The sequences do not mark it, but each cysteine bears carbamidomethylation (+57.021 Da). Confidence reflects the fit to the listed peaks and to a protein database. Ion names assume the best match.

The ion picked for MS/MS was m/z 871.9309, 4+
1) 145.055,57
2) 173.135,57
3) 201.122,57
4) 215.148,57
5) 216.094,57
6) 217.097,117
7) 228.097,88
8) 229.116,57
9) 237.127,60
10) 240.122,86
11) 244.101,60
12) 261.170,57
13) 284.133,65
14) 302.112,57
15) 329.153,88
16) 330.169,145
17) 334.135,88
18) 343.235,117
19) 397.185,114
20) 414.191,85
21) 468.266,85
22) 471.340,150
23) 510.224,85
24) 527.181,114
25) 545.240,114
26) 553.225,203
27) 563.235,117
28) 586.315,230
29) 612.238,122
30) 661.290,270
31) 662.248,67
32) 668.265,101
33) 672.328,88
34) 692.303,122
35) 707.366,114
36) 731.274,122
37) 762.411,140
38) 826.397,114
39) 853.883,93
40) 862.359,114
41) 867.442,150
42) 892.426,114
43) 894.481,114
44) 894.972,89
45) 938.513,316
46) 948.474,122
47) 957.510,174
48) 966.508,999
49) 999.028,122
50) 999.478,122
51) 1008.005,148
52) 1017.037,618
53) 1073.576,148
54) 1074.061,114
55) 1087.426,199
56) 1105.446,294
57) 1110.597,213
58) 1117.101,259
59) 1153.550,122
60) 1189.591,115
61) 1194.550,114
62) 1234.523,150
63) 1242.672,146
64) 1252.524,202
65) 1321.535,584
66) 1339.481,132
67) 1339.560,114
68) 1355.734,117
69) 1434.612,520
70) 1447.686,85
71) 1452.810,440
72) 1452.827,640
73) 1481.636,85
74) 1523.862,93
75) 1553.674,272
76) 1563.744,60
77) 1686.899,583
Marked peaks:
343.235  y3 +PVK
1242.672  y11
1355.734  y12 +I
1452.810  y13 +P
1523.862  y14 +A
762.411  y14²⁺
1686.899  y15 +Y
894.481  y16²⁺ +T
966.508  y18²⁺ +GS
1017.037  y19²⁺ +T
1073.576  y20²⁺ +I
1117.101  y21²⁺ +S
229.116  b2 +VE
662.248  b6
862.359  b8 +SL
1105.446  b10 +NE
1252.524  b11 +F
1339.560  b12 +S
1553.674  b14 +IT
957.510  y18-H2O²⁺
731.274  b7-H2O
1087.426  b10-H2O
1234.523  b11-H2O
1321.535  b12-H2O
1434.612  b13-H2O
201.122  a2
Sequence: VEGDTCSLNEFSITGSTYAPIGEVQKDDKPVK (0.90)
PTMs: only the fixed ones; Error: +6.6 ppm; Explained intensity: 51%; Backbone bonds with an ion: 15 of 31; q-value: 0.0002; From protein: Sarcoplasmic/endoplasmic reticulum calcium ATPase 2 (Atp2a2, O55143); Organism: Mus musculus; Neutral mass: 3483.694 Da

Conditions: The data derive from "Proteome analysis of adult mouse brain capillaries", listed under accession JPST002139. This one is from Mus musculus. The study sets up a method to isolate brain capillaries from a single mouse brain for proteomic analysis of the blood-brain barrier. This deposit holds the adult mouse data: brain capillary fractions and whole brain lysates, later compared with neonatal capillary fractions. Sample conditions: time: adult. Digestion protease: trypsin. Instrument: TripleTOF 5600.